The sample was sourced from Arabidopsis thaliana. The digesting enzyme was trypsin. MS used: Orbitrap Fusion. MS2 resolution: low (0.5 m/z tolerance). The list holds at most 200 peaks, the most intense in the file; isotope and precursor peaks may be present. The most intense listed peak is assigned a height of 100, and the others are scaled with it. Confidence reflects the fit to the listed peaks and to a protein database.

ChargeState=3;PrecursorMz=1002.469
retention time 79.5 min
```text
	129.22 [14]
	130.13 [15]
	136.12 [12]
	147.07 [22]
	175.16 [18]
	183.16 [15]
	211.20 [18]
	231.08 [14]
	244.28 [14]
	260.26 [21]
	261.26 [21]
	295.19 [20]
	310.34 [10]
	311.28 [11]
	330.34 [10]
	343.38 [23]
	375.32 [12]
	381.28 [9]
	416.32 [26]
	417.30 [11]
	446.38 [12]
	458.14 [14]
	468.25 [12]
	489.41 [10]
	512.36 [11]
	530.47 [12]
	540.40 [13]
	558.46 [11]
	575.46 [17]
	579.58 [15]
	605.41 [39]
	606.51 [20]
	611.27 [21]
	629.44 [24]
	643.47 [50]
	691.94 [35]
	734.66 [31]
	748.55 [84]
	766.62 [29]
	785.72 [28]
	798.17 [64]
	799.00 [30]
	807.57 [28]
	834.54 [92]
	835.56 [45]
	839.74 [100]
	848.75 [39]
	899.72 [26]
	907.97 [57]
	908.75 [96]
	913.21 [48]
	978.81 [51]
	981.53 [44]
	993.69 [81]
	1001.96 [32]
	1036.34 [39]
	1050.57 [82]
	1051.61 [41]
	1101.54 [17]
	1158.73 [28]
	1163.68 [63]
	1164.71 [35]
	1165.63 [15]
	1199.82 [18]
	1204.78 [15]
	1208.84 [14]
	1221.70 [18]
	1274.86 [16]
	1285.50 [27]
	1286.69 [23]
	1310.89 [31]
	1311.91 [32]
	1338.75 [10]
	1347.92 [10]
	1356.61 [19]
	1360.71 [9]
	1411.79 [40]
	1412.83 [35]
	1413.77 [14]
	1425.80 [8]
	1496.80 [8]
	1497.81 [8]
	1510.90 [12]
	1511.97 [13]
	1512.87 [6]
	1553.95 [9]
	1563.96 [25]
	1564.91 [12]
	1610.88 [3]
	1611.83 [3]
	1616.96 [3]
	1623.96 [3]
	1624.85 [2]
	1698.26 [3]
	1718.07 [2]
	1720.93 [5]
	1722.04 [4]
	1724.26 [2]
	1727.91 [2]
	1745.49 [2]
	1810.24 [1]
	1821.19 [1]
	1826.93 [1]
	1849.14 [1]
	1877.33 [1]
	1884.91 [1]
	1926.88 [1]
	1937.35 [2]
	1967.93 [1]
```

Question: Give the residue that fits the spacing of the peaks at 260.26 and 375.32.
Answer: The spacing comes out at 115.06. That corresponds to aspartate (D), residue mass 115.03.

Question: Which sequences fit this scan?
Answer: M(+15.99)M(+15.99)YYADHHGFPIVTFIDTPGAYADLK - 99%

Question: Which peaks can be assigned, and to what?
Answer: 834.54 [y8]; 748.55 [b12 2+]; 1050.57 [y10]; 798.17 [b13 2+]; 1163.68 [y11]; 978.81 [b16 2+]; 643.47 [b10 2+]; 913.21 [b15-H2O 2+]; 835.56 [y8 13C]; 1051.61 [y10 13C]; 1411.79 [y13]; 1036.34 [b17 2+]; 848.75 [b14 2+]; 691.94 [b11 2+]; 1412.83 [y13 13C]; 1164.71 [y11 13C]; 1311.91 [y12 13C]; 1310.89 [y12]; 1285.50 [b10]; 1286.69 [b10 13C]; 147.07 [y1]; 260.26 [y2]; 295.19 [b2]; 1356.61 [y24 2+]; 1274.86 [y23 2+]; 130.13 [y1-NH3]; 458.14 [b3]; 129.22 [y1-H2O]; 1511.97 [y14 13C]; 375.32 [y3]; 136.12 [imm(Y)]; 468.25 [y9 2+]; 1510.90 [y14]; 446.38 [y4]; 311.28 [b4 2+]; 1720.93 [y16]; 1722.04 [y16 13C]; 1623.96 [y15]; 1624.85 [y15 13C]

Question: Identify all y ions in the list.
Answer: y1, y2, y3, y4, y8, y9, y10, y11, y12, y13, y14, y15, y16, y23 and y24.

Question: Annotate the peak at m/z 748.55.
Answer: The ion b12 2+ accounts for m/z 748.55: the first 12 residues (MMYYADHHGFPI), charge 2+.